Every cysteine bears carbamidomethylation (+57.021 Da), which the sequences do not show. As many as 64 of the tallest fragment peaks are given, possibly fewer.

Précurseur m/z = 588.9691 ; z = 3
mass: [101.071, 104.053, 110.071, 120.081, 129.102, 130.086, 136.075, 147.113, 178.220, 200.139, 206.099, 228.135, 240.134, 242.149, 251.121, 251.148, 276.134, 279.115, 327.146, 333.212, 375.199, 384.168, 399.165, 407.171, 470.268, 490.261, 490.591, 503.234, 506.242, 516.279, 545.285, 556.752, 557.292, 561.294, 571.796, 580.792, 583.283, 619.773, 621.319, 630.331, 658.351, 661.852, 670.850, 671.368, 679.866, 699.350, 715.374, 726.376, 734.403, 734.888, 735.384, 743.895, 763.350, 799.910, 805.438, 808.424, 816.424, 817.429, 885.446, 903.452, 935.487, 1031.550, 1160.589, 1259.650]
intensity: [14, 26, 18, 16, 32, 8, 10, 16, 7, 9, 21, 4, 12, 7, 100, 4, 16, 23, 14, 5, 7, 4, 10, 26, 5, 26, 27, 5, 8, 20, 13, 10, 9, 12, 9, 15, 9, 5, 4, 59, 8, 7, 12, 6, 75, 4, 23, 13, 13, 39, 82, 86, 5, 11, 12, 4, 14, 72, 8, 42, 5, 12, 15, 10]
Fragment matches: 251.121 [a2], 743.895 [y14^2+], 735.384 [y14-NH3^2+], 679.866 [y13^2+], 817.429 [y15^2+], 630.331 [y12^2+], 903.452 [y9], 734.888 [y14-H2O^2+], 129.102 [y1-H2O], 104.053 [immonium M], 407.171 [b3], 279.115 [b2], 715.374 [y7], 516.279 [y10^2+], 110.071 [immonium H], 276.134 [FQ internal], 147.113 [y1], 120.081 [immonium F], 580.792 [y11^2+], 1160.589 [y11], 816.424 [y8], 101.071 [immonium Q], 545.285 [y15^3+], 1031.550 [y10], 1259.650 [y12], 571.796 [y11-H2O^2+], 200.139 [QV-CO internal], 658.351 [y6], 506.242 [b4], 885.446 [y9-H2O], 130.086 [y1-NH3], 375.199 [FQV internal], 470.268 [y4], 333.212 [y3], 808.424 [y15-H2O^2+], 621.319 [y12-H2O^2+], 228.135 [QV internal]
Match: MFQVVEKSTGTSHSVK (0.99)
Mods: none | Molecular formula: C76H125N21O25S | Intensity explained: 77% | Bond coverage: 13 of 15 | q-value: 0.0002 | Observed mass: 1763.885 Da

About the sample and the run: Conditions of this sample: run type: standard; material: synthetic tryptic peptide pool. Peptides were fragmented with HCD and the spectra were recorded on Orbitrap Fusion ETD. The peptides are synthetic standards.